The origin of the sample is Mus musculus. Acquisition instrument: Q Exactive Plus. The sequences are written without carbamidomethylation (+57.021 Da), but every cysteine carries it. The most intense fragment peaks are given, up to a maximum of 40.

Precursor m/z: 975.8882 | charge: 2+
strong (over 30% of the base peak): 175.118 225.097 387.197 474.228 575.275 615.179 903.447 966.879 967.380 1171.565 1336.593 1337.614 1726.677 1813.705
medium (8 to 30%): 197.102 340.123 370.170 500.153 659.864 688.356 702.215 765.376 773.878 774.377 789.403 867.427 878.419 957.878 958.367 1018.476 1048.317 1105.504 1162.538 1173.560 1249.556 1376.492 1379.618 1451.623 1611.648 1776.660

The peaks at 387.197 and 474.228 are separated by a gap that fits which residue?
The gap amounts to 87.031; the matching residue is serine (S) at residue mass 87.032.

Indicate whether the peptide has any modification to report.
No.

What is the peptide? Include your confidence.
HSDCDSSGSDNTLTSPDR, high

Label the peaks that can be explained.
175.118 y1, 387.197 y3, 474.228 y4, 575.275 y5, 688.356 y6, 789.403 y7, 903.447 y8, 1018.476 y9, 1105.504 y10, 1162.538 y11, 1249.556 y12, 1336.593 y13, 1451.623 y14, 1611.648 y15, 1726.677 y16, 1813.705 y17, 225.097 b2, 340.123 b3, 500.153 b4, 615.179 b5, 702.215 b6, 1048.317 b10, 1376.492 b13, 1776.660 b17, 370.170 y3-NH3, 197.102 a2, 966.879 precursor-H2O²⁺, 967.380 precursor-NH3²⁺, 1337.614 y13 isotope

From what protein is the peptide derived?
Serine/threonine-protein kinase VRK3 (Vrk3, Q8K3G5), residues 77 to 94.

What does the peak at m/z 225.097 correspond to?
mz=225.097; ion=b2; description=the first 2 residues (HS), charge 1+

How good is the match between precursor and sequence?
The deviation from the calculated m/z of 975.8901 is -2.0 ppm.

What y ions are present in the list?
y1, y3, y4, y5, y6, y7, y8, y9, y10, y11, y12, y13, y14, y15, y16 and y17.